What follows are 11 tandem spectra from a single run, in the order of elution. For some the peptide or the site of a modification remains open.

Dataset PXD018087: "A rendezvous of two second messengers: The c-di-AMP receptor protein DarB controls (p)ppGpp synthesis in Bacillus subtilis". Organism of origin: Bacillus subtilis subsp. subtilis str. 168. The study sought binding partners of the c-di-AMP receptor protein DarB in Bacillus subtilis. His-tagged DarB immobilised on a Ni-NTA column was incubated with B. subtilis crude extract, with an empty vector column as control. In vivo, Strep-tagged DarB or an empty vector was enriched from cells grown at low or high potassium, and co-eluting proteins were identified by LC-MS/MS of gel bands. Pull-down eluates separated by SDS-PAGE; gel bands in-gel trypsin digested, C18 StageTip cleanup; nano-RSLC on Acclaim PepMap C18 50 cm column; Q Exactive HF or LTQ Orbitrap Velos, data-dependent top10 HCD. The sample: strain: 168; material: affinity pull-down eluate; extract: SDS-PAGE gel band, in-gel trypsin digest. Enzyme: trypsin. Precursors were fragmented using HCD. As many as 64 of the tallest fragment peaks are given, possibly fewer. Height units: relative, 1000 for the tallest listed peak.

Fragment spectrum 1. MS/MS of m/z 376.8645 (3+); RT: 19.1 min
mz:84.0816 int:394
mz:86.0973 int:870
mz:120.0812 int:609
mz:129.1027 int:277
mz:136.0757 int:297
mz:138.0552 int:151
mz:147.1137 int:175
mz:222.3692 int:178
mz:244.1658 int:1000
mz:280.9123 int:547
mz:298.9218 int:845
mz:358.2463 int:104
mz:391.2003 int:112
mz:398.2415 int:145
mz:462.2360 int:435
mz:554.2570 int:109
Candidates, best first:
  FKDYIAM[Oxidation]PK (0.99)
Modified residues: oxidation on M7
Monoisotopic mass: 1127.5685 Da
Taxon: Bacillus subtilis
Neutral mass: 1127.572 Da
Stretches of unproven order: F1-D3, A6-M7
Peak identities:
mz:84.0816 int:394 (K-NH3 immonium)
mz:86.0973 int:870 (L/I immonium)
mz:120.0812 int:609 (F immonium)
mz:129.1027 int:277 (y1-H2O+)
mz:136.0757 int:297 (Y immonium)
mz:138.0552 int:151 (?)
mz:147.1137 int:175 (y1+)
mz:222.3692 int:178 (?)
mz:244.1658 int:1000 (y2+)
mz:280.9123 int:547 (?)
mz:298.9218 int:845 (?)
mz:358.2463 int:104 (?)
mz:391.2003 int:112 (b3+)
mz:398.2415 int:145 (y4-CH4SO+)
mz:462.2360 int:435 (y4+)
mz:554.2570 int:109 (b4+)

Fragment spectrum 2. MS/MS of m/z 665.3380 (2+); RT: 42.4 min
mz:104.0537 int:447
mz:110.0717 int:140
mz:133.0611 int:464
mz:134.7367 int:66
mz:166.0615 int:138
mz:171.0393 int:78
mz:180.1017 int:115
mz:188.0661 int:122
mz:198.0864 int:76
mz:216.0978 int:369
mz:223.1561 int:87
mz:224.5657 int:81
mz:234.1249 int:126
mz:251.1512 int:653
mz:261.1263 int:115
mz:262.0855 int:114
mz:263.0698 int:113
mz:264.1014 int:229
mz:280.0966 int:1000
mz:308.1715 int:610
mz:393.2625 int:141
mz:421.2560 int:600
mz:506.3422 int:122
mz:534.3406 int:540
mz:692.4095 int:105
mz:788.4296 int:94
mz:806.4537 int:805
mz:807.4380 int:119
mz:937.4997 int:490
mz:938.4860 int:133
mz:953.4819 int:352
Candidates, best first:
  LHGLIGTNMIM[Oxidation]N (0.95)
  LHGLIGTNM[Oxidation]IMN (0.05)
The fragments leave the site open.
Modified residues: oxidation on M11
Monoisotopic mass: 1328.6581 Da
Taxon: Bacillus subtilis
Neutral mass: 1328.661 Da
Stretches of unproven order: L1-H2, G6-T7
Peak identities (best match):
mz:104.0537 int:447 (M immonium)
mz:110.0717 int:140 (H immonium)
mz:133.0611 int:464 (y1+)
mz:134.7367 int:66 (?)
mz:166.0615 int:138 (?)
mz:171.0393 int:78 (?)
mz:180.1017 int:115 (?)
mz:188.0661 int:122 (?)
mz:198.0864 int:76 (?)
mz:216.0978 int:369 (y2-CH4SO+)
mz:223.1561 int:87 (a2+)
mz:224.5657 int:81 (?)
mz:234.1249 int:126 (?)
mz:251.1512 int:653 (b2+)
mz:261.1263 int:115 (internal IM[Oxidation])
mz:262.0855 int:114 (y2-H2O+)
mz:263.0698 int:113 (y2-NH3+)
mz:264.1014 int:229 (?)
mz:280.0966 int:1000 (y2+)
mz:308.1715 int:610 (b3+)
mz:393.2625 int:141 (a4+)
mz:421.2560 int:600 (b4+)
mz:506.3422 int:122 (a5+)
mz:534.3406 int:540 (b5+)
mz:692.4095 int:105 (b7+)
mz:788.4296 int:94 (?)
mz:806.4537 int:805 (b8+)
mz:807.4380 int:119 (?)
mz:937.4997 int:490 (b9+)
mz:938.4860 int:133 (?)
mz:953.4819 int:352 (?)

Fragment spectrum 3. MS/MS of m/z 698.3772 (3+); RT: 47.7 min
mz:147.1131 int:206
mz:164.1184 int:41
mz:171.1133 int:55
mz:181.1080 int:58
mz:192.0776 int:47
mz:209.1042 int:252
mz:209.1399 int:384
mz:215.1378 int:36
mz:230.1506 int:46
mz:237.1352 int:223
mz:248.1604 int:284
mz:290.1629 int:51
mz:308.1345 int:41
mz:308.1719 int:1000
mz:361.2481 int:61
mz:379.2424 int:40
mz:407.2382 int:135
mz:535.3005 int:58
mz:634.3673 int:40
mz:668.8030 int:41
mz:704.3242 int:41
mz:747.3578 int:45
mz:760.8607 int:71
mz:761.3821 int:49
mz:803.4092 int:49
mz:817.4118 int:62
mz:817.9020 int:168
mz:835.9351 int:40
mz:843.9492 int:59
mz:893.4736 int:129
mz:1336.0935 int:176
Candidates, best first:
  VAHVQVGNNLEHALLVLTK with a calcium ion in place of two protons (+37.947 Da); the site is not settled (0.90)
Taxon: Bacillus subtilis
Neutral mass: 2092.110 Da
Peak identities:
mz:147.1131 int:206 (y1+)
mz:164.1184 int:41 (?)
mz:171.1133 int:55 (b2+)
mz:181.1080 int:58 (internal AH-CO)
mz:192.0776 int:47 (?)
mz:209.1042 int:252 (internal AH)
mz:209.1399 int:384 (internal HV-CO)
mz:215.1378 int:36 (internal LT)
mz:230.1506 int:46 (y2-H2O+)
mz:237.1352 int:223 (internal HV)
mz:248.1604 int:284 (y2+)
mz:290.1629 int:51 (b3-H2O+)
mz:308.1345 int:41 (?)
mz:308.1719 int:1000 (b3+)
mz:361.2481 int:61 (y3+)
mz:379.2424 int:40 (a4+)
mz:407.2382 int:135 (b4+)
mz:535.3005 int:58 (b5+)
mz:634.3673 int:40 (b6+)
mz:668.8030 int:41 (b12++)
mz:704.3242 int:41 (b13++)
mz:747.3578 int:45 (?)
mz:760.8607 int:71 (b14++)
mz:761.3821 int:49 (?)
mz:803.4092 int:49 (?)
mz:817.4118 int:62 (b15++)
mz:817.9020 int:168 (?)
mz:835.9351 int:40 (?)
mz:843.9492 int:59 (y15++)
mz:893.4736 int:129 (y16++)
mz:1336.0935 int:176 (?)

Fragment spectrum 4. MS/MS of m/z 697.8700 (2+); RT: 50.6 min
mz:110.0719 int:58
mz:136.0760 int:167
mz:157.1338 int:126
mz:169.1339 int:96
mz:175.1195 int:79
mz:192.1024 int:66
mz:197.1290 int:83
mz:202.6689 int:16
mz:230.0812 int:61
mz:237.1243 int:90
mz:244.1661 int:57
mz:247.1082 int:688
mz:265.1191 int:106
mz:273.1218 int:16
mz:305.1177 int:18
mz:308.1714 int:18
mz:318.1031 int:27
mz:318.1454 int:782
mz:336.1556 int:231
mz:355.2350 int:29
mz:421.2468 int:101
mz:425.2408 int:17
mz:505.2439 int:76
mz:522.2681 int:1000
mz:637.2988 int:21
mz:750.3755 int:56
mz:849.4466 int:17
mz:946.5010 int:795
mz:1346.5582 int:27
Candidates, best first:
  YTAIPVLDPSYR (0.99)
Modified residues: none
Monoisotopic mass: 1393.7242 Da
Taxon: Bacillus subtilis
Neutral mass: 1393.725 Da
Stretches of unproven order: Y1-T2, P9-Y11
Peak identities:
mz:110.0719 int:58 (?)
mz:136.0760 int:167 (Y immonium)
mz:157.1338 int:126 (?)
mz:169.1339 int:96 (internal PV-CO)
mz:175.1195 int:79 (y1+)
mz:192.1024 int:66 (?)
mz:197.1290 int:83 (internal PV)
mz:202.6689 int:16 (?)
mz:230.0812 int:61 (?)
mz:237.1243 int:90 (a2+)
mz:244.1661 int:57 (?)
mz:247.1082 int:688 (b2-H2O+)
mz:265.1191 int:106 (b2+)
mz:273.1218 int:16 (?)
mz:305.1177 int:18 (?)
mz:308.1714 int:18 (?)
mz:318.1031 int:27 (?)
mz:318.1454 int:782 (b3-H2O+)
mz:336.1556 int:231 (b3+)
mz:355.2350 int:29 (?)
mz:421.2468 int:101 (?)
mz:425.2408 int:17 (internal PVLD)
mz:505.2439 int:76 (y4-NH3+)
mz:522.2681 int:1000 (y4+)
mz:637.2988 int:21 (y5+)
mz:750.3755 int:56 (y6+)
mz:849.4466 int:17 (y7+)
mz:946.5010 int:795 (y8+)
mz:1346.5582 int:27 (?)

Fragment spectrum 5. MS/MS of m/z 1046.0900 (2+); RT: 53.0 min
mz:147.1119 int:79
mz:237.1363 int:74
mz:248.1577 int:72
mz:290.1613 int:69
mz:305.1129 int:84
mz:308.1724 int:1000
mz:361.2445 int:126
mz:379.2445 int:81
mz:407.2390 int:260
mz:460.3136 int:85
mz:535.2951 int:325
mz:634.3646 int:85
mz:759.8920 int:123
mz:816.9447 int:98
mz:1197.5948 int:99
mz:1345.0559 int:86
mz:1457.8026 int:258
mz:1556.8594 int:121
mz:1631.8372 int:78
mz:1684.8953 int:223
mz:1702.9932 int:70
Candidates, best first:
  VAHVQIGNNLEHALLVLTK plus a sodium ion in place of a proton (+21.982 Da), site not determined (0.90)
Taxon: Bacillus subtilis
Neutral mass: 2090.165 Da
Peak identities:
mz:147.1119 int:79 (y1+)
mz:237.1363 int:74 (?)
mz:248.1577 int:72 (y2+)
mz:290.1613 int:69 (b3-H2O+)
mz:305.1129 int:84 (?)
mz:308.1724 int:1000 (b3+)
mz:361.2445 int:126 (y3+)
mz:379.2445 int:81 (a4+)
mz:407.2390 int:260 (b4+)
mz:460.3136 int:85 (y4+)
mz:535.2951 int:325 (b5+)
mz:634.3646 int:85 (?)
mz:759.8920 int:123 (b14++)
mz:816.9447 int:98 (?)
mz:1197.5948 int:99 (b11+)
mz:1345.0559 int:86 (?)
mz:1457.8026 int:258 (?)
mz:1556.8594 int:121 (y14+)
mz:1631.8372 int:78 (b15+)
mz:1684.8953 int:223 (?)
mz:1702.9932 int:70 (?)

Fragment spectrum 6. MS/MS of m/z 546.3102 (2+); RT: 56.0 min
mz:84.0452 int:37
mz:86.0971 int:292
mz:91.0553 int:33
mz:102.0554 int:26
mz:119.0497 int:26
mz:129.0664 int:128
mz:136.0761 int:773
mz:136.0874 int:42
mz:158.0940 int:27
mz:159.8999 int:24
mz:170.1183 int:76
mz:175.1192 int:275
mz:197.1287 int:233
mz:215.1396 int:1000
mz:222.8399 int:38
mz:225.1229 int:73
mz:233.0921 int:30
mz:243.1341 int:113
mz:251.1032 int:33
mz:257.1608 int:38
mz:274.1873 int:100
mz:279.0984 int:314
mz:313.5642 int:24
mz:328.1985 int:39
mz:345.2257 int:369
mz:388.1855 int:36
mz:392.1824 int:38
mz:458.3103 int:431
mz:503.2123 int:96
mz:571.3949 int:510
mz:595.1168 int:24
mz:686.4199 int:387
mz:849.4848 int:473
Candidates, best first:
  EIYDLLAVR (0.99)
Modified residues: none
Monoisotopic mass: 1090.6023 Da
Taxon: Bacillus subtilis
Neutral mass: 1090.606 Da
Stretches of unproven order: E1-I2
Peak identities:
mz:84.0452 int:37 (E-H2O immonium)
mz:86.0971 int:292 (L/I immonium)
mz:91.0553 int:33 (?)
mz:102.0554 int:26 (a1+)
mz:119.0497 int:26 (?)
mz:129.0664 int:128 (?)
mz:136.0761 int:773 (Y immonium)
mz:136.0874 int:42 (?)
mz:158.0940 int:27 (y1-NH3+)
mz:159.8999 int:24 (?)
mz:170.1183 int:76 (?)
mz:175.1192 int:275 (y1+)
mz:197.1287 int:233 (?)
mz:215.1396 int:1000 (a2+)
mz:222.8399 int:38 (?)
mz:225.1229 int:73 (b2-H2O+)
mz:233.0921 int:30 (?)
mz:243.1341 int:113 (b2+)
mz:251.1032 int:33 (internal YD-CO)
mz:257.1608 int:38 (y2-NH3+)
mz:274.1873 int:100 (y2+)
mz:279.0984 int:314 (internal YD)
mz:313.5642 int:24 (?)
mz:328.1985 int:39 (y3-NH3+)
mz:345.2257 int:369 (y3+)
mz:388.1855 int:36 (b3-H2O+)
mz:392.1824 int:38 (internal IYD)
mz:458.3103 int:431 (y4+)
mz:503.2123 int:96 (b4-H2O+)
mz:571.3949 int:510 (y5+)
mz:595.1168 int:24 (?)
mz:686.4199 int:387 (y6+)
mz:849.4848 int:473 (y7+)

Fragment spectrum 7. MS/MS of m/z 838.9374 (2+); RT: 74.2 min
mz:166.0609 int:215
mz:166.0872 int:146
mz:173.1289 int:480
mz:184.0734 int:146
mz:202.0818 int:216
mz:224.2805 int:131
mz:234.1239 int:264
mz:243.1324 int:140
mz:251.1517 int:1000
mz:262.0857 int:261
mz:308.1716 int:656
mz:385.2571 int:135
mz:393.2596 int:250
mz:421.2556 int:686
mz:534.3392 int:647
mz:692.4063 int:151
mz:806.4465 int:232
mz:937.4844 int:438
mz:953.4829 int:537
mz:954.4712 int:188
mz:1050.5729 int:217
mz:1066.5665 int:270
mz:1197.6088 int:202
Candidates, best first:
  LHGLIGTNMIM[Oxidation]NSIF (0.60)
  LHGLIGTNM[Oxidation]IMNSIF (0.30)
The fragments leave the site open.
Taxon: Bacillus subtilis
Neutral mass: 1675.860 Da
Peak identities (best match):
mz:166.0609 int:215 (?)
mz:166.0872 int:146 (y1+)
mz:173.1289 int:480 (?)
mz:184.0734 int:146 (?)
mz:202.0818 int:216 (internal NS)
mz:224.2805 int:131 (?)
mz:234.1239 int:264 (?)
mz:243.1324 int:140 (?)
mz:251.1517 int:1000 (b2+)
mz:262.0857 int:261 (internal M[Oxidation]N)
mz:308.1716 int:656 (b3+)
mz:385.2571 int:135 (?)
mz:393.2596 int:250 (a4+)
mz:421.2556 int:686 (b4+)
mz:534.3392 int:647 (b5+)
mz:692.4063 int:151 (b7+)
mz:806.4465 int:232 (b8+)
mz:937.4844 int:438 (b9+)
mz:953.4829 int:537 (?)
mz:954.4712 int:188 (?)
mz:1050.5729 int:217 (b10+)
mz:1066.5665 int:270 (?)
mz:1197.6088 int:202 (b11+)

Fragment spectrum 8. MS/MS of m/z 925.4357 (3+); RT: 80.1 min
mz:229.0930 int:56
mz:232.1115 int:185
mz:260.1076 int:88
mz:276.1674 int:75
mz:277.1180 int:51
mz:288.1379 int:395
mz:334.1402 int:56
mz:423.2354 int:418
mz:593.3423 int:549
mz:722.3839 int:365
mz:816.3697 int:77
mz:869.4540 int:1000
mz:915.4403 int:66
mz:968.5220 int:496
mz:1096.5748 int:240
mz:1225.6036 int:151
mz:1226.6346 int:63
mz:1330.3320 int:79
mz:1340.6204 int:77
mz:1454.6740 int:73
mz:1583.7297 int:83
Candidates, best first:
  GMVINNGFVC[Carbamidomethyl]VENDEQVFEGIFTR (0.90)
Modified residues: carbamidomethylation on C10
Monoisotopic mass: 2773.2840 Da
Taxon: Bacillus subtilis
Neutral mass: 2773.285 Da
Stretches of unproven order: G1-V3, I4-V11, E12-E15, G20-I21, T23-R24
Peak identities:
mz:229.0930 int:56 (internal NN)
mz:232.1115 int:185 (internal VC[Carbamidomethyl]-CO)
mz:260.1076 int:88 (internal VC[Carbamidomethyl])
mz:276.1674 int:75 (y2+)
mz:277.1180 int:51 (internal FE)
mz:288.1379 int:395 (b3+)
mz:334.1402 int:56 (internal FEG)
mz:423.2354 int:418 (y3+)
mz:593.3423 int:549 (y5+)
mz:722.3839 int:365 (y6+)
mz:816.3697 int:77 (b8-NH3+)
mz:869.4540 int:1000 (y7+)
mz:915.4403 int:66 (b9-NH3+)
mz:968.5220 int:496 (y8+)
mz:1096.5748 int:240 (y9+)
mz:1225.6036 int:151 (?)
mz:1226.6346 int:63 (?)
mz:1330.3320 int:79 (?)
mz:1340.6204 int:77 (?)
mz:1454.6740 int:73 (?)
mz:1583.7297 int:83 (y13+)

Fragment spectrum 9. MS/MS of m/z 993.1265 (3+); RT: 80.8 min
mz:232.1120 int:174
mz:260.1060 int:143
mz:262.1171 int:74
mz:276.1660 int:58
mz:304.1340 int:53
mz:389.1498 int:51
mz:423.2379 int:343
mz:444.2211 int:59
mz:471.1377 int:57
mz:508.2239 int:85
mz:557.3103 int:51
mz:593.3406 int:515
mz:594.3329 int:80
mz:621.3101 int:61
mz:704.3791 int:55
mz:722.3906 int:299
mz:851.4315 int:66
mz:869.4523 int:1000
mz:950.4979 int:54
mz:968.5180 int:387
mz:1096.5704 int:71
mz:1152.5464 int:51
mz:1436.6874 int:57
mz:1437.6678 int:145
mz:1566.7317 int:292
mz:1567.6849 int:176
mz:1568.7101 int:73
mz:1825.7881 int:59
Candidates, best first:
  GFGM[Oxidation]VINNGFVC[Carbamidomethyl]VEN[Ammonia-loss]DEQVFEGIFTR (0.70)
Neutral mass: 2976.358 Da
Peak identities:
mz:232.1120 int:174 (internal VC[Carbamidomethyl]-CO)
mz:260.1060 int:143 (internal VC[Carbamidomethyl])
mz:262.1171 int:74 (b3+)
mz:276.1660 int:58 (y2+)
mz:304.1340 int:53 (internal GM[Oxidation]V)
mz:389.1498 int:51 (internal C[Carbamidomethyl]VE)
mz:423.2379 int:343 (y3+)
mz:444.2211 int:59 (b5-CH4SO+)
mz:471.1377 int:57 (internal EN[Ammonia-loss]DE)
mz:508.2239 int:85 (b5+)
mz:557.3103 int:51 (b6-CH4SO+)
mz:593.3406 int:515 (y5+)
mz:594.3329 int:80 (?)
mz:621.3101 int:61 (b6+)
mz:704.3791 int:55 (y6-H2O+)
mz:722.3906 int:299 (y6+)
mz:851.4315 int:66 (y7-H2O+)
mz:869.4523 int:1000 (y7+)
mz:950.4979 int:54 (y8-H2O+)
mz:968.5180 int:387 (y8+)
mz:1096.5704 int:71 (y9+)
mz:1152.5464 int:51 (b11+)
mz:1436.6874 int:57 (?)
mz:1437.6678 int:145 (y12+)
mz:1566.7317 int:292 (y13+)
mz:1567.6849 int:176 (?)
mz:1568.7101 int:73 (?)
mz:1825.7881 int:59 (y15+)

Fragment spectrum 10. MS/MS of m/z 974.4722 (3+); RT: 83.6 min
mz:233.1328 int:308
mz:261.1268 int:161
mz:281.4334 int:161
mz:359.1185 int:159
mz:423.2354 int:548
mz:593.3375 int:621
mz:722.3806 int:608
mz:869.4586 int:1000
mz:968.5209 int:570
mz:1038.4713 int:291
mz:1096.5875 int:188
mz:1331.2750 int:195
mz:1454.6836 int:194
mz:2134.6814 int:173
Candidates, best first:
  FGMVINNGFVC[Carbamidomethyl]VENDEQVFEGIFTR (0.90)
Modified residues: carbamidomethylation on C11
Monoisotopic mass: 2920.3524 Da
Taxon: Bacillus subtilis
Neutral mass: 2920.395 Da
Stretches of unproven order: F1-E13, N14-E16, G21-I22, F23-R25
Peak identities:
mz:233.1328 int:308 (?)
mz:261.1268 int:161 (?)
mz:281.4334 int:161 (?)
mz:359.1185 int:159 (internal END)
mz:423.2354 int:548 (y3+)
mz:593.3375 int:621 (y5+)
mz:722.3806 int:608 (y6+)
mz:869.4586 int:1000 (y7+)
mz:968.5209 int:570 (y8+)
mz:1038.4713 int:291 (?)
mz:1096.5875 int:188 (y9+)
mz:1331.2750 int:195 (?)
mz:1454.6836 int:194 (y12+)
mz:2134.6814 int:173 (?)

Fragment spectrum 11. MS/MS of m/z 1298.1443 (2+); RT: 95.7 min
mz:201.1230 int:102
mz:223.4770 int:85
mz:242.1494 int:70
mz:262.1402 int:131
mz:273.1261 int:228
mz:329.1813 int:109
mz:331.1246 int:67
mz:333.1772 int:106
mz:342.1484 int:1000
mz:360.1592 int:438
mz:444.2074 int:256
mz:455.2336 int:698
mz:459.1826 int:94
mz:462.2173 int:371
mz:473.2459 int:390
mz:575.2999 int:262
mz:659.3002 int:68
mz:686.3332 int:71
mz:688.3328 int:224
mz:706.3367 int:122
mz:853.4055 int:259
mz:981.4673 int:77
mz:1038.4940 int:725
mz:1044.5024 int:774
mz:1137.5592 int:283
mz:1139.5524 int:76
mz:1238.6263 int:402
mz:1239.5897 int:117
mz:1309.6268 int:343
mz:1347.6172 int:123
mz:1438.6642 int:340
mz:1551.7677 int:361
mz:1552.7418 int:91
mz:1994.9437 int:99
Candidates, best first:
  [Formyl]-MISLQSDQLLEATVGQFMIEADK (0.90)
Modified residues: formylation on the N-terminus
Monoisotopic mass: 2594.2608 Da
Taxon: Bacillus subtilis
Neutral mass: 2594.274 Da
Stretches of unproven order: M1-I2, D7-L9, D22-K23
Peak identities:
mz:201.1230 int:102 (internal IS)
mz:223.4770 int:85 (?)
mz:242.1494 int:70 (internal LQ)
mz:262.1402 int:131 (y2+)
mz:273.1261 int:228 (b2+)
mz:329.1813 int:109 (internal SLQ)
mz:331.1246 int:67 (internal QSD)
mz:333.1772 int:106 (y3+)
mz:342.1484 int:1000 (b3-H2O+)
mz:360.1592 int:438 (b3+)
mz:444.2074 int:256 (y4-H2O+)
mz:455.2336 int:698 (b4-H2O+)
mz:459.1826 int:94 (internal QSDQ)
mz:462.2173 int:371 (y4+)
mz:473.2459 int:390 (b4+)
mz:575.2999 int:262 (y5+)
mz:659.3002 int:68 (?)
mz:686.3332 int:71 (?)
mz:688.3328 int:224 (b6+)
mz:706.3367 int:122 (y6+)
mz:853.4055 int:259 (y7+)
mz:981.4673 int:77 (y8+)
mz:1038.4940 int:725 (y9+)
mz:1044.5024 int:774 (b9+)
mz:1137.5592 int:283 (y10+)
mz:1139.5524 int:76 (?)
mz:1238.6263 int:402 (y11+)
mz:1239.5897 int:117 (?)
mz:1309.6268 int:343 (y12+)
mz:1347.6172 int:123 (?)
mz:1438.6642 int:340 (y13+)
mz:1551.7677 int:361 (y14+)
mz:1552.7418 int:91 (?)
mz:1994.9437 int:99 (y18+)